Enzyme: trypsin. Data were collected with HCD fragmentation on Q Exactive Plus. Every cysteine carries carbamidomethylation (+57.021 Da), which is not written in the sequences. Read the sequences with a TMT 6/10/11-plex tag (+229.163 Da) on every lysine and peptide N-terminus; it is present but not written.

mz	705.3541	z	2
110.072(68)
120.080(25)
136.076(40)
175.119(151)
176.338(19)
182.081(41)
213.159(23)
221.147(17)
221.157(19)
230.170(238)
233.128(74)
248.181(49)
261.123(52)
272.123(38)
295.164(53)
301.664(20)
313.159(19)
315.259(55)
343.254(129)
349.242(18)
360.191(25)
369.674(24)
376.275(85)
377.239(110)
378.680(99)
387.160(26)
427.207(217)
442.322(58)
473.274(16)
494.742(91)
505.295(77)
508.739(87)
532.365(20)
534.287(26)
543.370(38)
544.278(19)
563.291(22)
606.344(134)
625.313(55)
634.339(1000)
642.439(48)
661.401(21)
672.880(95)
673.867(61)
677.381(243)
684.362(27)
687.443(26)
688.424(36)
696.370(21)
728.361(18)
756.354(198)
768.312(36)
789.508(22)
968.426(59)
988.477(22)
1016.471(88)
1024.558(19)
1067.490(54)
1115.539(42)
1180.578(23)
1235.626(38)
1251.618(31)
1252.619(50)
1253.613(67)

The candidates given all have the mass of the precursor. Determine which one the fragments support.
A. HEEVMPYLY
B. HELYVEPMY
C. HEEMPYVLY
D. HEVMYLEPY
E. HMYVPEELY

Answer C: HEEMPYVLY. Matches (b and y ions) = 4 for A, 1 for B, 9 for C, 1 for D and 3 for E.

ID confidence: 0.99
Peaks accounted for: 230.170 (tag ion); 427.207 (b_5 2+); 756.354 (b_4); 378.680 (b_4 2+); 1016.471 (b_6); 508.739 (b_6 2+); 110.072 (H immonium); 625.313 (b_3); 295.164 (y_2); 1115.539 (b_7); 182.081 (y_1); 136.076 (Y immonium); 360.191 (internal-PYV); 369.674 (b_4-H2O 2+); 988.477 (a_6); 728.361 (a_4); 473.274 (internal-PYVL)